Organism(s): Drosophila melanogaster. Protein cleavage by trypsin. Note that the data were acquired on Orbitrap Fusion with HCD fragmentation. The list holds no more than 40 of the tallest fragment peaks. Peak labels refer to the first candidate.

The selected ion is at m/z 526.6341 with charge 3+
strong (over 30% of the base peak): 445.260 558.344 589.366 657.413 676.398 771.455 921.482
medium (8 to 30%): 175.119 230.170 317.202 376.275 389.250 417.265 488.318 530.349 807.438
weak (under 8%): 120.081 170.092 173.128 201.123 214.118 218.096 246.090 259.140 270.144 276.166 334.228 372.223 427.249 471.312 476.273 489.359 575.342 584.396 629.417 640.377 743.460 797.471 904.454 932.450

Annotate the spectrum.
y1 = 175.119, y2 = 276.166, y3 = 389.250, y4 = 488.318, y5 = 589.366, y6 = 676.398, y7 = 807.438, y8 = 921.482, b1 = 317.202, b2 = 445.260, b3 = 558.344, b4 = 657.413, b5 = 771.455, y2-NH3 = 259.140, y3-NH3 = 372.223, y8-NH3 = 904.454, b2-H2O = 427.249, a2 = 417.265, a3 = 530.349, a4 = 629.417, a5 = 743.460, internal TV-CO = 173.128, internal TV = 201.123, internal VN = 214.118, internal NM-CO = 218.096, internal NM = 246.090, whole tag = 230.170

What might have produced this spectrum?
[+229.1629]-SQLVNMSTVLTR, probability 0.99

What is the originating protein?
Eukaryotic translation initiation factor 3 subunit A (eIF3a, Q9VN25), residues 524 to 535.

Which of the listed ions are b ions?
b1, b2, b3, b4 and b5.